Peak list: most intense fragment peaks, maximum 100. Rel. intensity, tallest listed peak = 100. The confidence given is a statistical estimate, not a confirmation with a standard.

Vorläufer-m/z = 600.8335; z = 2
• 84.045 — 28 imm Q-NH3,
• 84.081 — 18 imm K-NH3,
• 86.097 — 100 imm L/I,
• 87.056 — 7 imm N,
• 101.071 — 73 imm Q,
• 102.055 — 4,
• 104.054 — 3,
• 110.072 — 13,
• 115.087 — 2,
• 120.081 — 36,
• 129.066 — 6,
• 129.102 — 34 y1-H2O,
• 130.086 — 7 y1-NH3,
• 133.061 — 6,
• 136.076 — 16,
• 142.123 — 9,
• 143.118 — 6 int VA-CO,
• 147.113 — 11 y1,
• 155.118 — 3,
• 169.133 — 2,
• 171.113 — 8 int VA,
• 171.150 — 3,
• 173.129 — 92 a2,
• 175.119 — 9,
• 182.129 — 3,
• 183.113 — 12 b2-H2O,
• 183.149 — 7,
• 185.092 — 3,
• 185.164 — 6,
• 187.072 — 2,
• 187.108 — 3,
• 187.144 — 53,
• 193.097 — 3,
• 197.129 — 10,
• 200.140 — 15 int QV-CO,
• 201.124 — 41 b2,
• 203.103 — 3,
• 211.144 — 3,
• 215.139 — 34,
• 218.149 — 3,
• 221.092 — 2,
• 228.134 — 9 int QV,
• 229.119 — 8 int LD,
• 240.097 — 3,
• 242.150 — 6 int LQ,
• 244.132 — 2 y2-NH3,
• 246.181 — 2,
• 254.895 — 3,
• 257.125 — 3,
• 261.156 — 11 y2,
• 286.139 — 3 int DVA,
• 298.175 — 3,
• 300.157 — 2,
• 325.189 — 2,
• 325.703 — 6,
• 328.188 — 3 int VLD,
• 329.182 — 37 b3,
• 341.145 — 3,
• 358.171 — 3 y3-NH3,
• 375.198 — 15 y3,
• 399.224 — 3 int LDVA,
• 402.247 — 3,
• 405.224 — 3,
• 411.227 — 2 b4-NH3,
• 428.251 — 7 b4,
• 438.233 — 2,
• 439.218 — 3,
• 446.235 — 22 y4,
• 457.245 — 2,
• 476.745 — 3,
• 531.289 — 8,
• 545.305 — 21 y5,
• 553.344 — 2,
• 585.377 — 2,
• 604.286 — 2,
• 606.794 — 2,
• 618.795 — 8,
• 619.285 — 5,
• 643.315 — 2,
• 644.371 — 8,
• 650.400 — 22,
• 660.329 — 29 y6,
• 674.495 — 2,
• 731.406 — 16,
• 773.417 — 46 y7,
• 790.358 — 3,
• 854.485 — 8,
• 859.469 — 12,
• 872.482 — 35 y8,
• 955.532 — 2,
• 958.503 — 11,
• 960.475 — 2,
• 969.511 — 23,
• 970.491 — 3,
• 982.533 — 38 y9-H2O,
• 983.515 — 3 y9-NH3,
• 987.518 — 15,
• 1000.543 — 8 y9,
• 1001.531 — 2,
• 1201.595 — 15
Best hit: SLQVLDVANNK - confident
Calculated mass: 1199.6510 Da; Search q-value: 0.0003; Source protein: E3 ubiquitin-protein ligase LRSAM1 (NEMVEDRAFT_v1g241634, A7RYU6); Protein positions: 103-113

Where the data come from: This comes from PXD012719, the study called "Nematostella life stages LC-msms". In terms of species, the sample is from Nematostella vectensis. Digestion enzyme: trypsin. Acquisition instrument: Q Exactive. Where isotope peaks gave a fragment's charge, it was converted to its singly charged m/z.